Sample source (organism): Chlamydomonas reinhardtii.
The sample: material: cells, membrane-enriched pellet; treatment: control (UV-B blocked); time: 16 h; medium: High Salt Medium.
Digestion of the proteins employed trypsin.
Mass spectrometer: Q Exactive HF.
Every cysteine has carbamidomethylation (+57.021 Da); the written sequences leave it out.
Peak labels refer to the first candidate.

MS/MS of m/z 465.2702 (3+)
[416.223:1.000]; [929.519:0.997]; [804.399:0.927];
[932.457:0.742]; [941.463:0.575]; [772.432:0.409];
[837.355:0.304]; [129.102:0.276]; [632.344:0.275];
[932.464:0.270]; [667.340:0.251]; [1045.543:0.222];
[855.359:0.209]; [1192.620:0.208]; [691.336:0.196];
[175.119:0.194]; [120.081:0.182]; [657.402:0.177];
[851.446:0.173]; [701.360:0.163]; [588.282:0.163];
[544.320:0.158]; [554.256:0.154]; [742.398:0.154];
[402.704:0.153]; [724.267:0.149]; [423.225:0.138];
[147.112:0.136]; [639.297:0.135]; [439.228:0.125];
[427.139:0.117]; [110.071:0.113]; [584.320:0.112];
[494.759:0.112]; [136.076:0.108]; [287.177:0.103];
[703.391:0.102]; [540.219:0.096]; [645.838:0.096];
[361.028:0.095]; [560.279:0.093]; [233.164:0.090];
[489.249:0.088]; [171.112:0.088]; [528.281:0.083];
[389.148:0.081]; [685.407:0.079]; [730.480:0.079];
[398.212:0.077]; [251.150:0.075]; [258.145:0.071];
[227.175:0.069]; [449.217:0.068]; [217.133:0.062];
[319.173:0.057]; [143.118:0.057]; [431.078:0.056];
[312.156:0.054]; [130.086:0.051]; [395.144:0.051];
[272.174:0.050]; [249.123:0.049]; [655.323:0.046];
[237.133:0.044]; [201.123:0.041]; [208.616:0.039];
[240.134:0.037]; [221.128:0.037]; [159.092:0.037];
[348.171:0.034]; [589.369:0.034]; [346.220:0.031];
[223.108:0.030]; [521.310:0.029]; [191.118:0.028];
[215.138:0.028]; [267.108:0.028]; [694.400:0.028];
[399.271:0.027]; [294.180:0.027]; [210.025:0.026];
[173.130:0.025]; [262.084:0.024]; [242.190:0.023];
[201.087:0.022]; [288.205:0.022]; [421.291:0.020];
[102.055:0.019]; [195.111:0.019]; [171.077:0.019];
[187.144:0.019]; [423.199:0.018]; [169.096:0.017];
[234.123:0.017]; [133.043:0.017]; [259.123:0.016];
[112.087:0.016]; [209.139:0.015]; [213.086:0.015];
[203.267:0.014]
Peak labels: 804.399 is y(6), 941.463 is y(7), 632.344 is y(10)-NH3^2, 667.340 is y(5), 175.119 is y(1), 554.256 is y(4), 402.704 is y(6)^2, 439.228 is y(3), 110.071 is imm(H), 584.320 is y(9)^2, 136.076 is imm(Y), 227.175 is b(2), 112.087 is imm(R-NH3)
Matches: {"LLILHHLDTYR": "confident, 99%"}
Bond coverage: 7 of 10
Protein match: Uncharacterized protein (CHLRE_03g183100v5, A8JH77)
Location: 223-233
Species: Chlamydomonas reinhardtii
Measured neutral mass: 1392.789 Da
Residues whose order the peaks leave open: T9-Y10